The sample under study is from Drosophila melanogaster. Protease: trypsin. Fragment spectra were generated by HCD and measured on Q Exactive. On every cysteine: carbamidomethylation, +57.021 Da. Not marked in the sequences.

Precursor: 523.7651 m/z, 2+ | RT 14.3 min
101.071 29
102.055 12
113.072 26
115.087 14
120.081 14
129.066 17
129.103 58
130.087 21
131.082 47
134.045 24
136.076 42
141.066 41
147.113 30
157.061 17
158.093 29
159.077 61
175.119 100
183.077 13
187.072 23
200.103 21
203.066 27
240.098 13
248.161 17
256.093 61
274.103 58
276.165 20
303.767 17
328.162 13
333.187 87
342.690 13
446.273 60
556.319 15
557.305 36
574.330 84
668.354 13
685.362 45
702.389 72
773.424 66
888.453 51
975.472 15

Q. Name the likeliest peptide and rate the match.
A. ASDAQQLGTR (confidence 99%)

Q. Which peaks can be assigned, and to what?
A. 175.12 [y(1)]; 276.17 [y(2)]; 333.19 [y(3)]; 446.27 [y(4)]; 574.33 [y(5)]; 702.39 [y(6)]; 773.42 [y(7)]; 888.45 [y(8)]; 159.08 [b(2)]; 274.10 [b(3)]; 158.09 [y(1)-NH3]; 556.32 [y(5)-H2O]; 557.31 [y(5)-NH3]; 685.36 [y(6)-NH3]; 342.69 [y(6)-H2O^2]; 141.07 [b(2)-H2O]; 256.09 [b(3)-H2O]; 131.08 [a(2)]; 187.07 [int(DA)]; 200.10 [int(AQ)]; 203.07 [int(SD)]; 328.16 [int(AQQ)]; 101.07 [Imm-Q]